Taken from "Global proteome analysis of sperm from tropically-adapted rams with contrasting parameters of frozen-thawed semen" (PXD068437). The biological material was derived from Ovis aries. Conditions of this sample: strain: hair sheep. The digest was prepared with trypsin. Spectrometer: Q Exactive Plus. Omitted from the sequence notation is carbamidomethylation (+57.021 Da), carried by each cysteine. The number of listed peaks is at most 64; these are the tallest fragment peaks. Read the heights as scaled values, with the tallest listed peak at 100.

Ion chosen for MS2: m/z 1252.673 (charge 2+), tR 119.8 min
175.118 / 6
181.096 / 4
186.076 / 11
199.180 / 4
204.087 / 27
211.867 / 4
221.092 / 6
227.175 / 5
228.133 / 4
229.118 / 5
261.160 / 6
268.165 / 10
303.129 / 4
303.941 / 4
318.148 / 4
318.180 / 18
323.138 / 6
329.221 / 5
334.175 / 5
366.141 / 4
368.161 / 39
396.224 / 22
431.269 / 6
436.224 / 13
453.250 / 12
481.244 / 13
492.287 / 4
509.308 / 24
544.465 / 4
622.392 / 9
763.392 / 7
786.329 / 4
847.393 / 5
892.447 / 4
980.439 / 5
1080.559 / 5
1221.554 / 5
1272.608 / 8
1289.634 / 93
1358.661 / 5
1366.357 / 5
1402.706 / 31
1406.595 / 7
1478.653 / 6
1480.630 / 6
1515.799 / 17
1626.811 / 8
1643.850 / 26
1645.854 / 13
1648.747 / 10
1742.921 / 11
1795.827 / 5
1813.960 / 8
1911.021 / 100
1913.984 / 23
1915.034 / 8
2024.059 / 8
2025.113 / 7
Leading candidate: YGFLLPAVQIIPTAQETWMAVR (confidence 99%)
Calculated mass: 2503.3297 Da
Bonds covered: 13 of 21
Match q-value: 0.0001
Protein: Carboxypeptidase A1 (JEQ12_015716, A0A6P7E1T2)
Protein's organism: Ovis aries
Measured neutral mass: 2503.331 Da
Order taken from the database: Y1-G2, P12-Q15, T17-V21
Marked peaks: 175.12 y_1, 199.18 int. LL-CO, 221.09 b_2, 227.18 int. LL, 228.13 int. VQ, 261.16 int. FL, 268.17 int. PAV, 318.18 int. GFL, 368.16 b_3, 396.22 int. PAVQ, 453.25 a_4, 481.24 b_4, 509.31 int. PAVQI, 622.39 int. PAVQII, 763.39 y_6, 892.45 y_7, 1272.61 y_11-NH3, 1289.63 y_11, 1402.71 y_12, 1515.80 y_13, 1626.81 y_14-NH3, 1643.85 y_14, 1742.92 y_15, 1813.96 y_16, 1911.02 y_17